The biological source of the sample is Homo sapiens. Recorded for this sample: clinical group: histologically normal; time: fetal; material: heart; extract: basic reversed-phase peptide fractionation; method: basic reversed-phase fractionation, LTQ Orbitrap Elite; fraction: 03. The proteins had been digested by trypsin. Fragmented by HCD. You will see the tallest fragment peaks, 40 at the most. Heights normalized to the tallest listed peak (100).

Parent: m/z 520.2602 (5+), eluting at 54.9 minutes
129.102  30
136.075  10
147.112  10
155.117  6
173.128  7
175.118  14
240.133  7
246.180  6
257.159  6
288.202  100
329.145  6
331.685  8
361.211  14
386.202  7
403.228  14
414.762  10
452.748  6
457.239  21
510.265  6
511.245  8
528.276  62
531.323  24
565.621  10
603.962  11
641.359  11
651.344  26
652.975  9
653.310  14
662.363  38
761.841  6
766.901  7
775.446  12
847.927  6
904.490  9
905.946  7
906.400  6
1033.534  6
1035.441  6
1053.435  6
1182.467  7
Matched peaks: y1 = 175.12; y2 = 288.20; y3 = 403.23; y4 = 531.32; y5 = 662.36; y5^2 = 331.69; y6 = 775.45; y7 = 904.49; y7^2 = 452.75; y8 = 1033.53; y13^2 = 847.93; y13^3 = 565.62; y14^3 = 603.96; y15^3 = 652.98; b2 = 257.16; b3 = 386.20; b4 = 457.24; b5 = 528.28; b6 = 641.36; b2-17 = 240.13; b5-18 = 510.27; b5-17 = 511.25; int(QEA) = 329.15; imm Y = 136.08; y15^3 iso1 = 653.31
Top candidate: KQEAAIM[Oxidation]DYNRDIEEIMKDIR [99%]
PTMs: oxidation on M7 | Elemental formula: C109H181N31O38S2 | Monoisotopic mass: 2596.2625 Da | Error: +0.8 ppm | Intensity explained: 73% | Bond coverage: 15 of 20 | Protein: Laminin subunit gamma-1 (LAMC1, P11047) | Residues: 1567-1587 | Species: Homo sapiens | Order taken from the database: K1-Q2, Y9-I13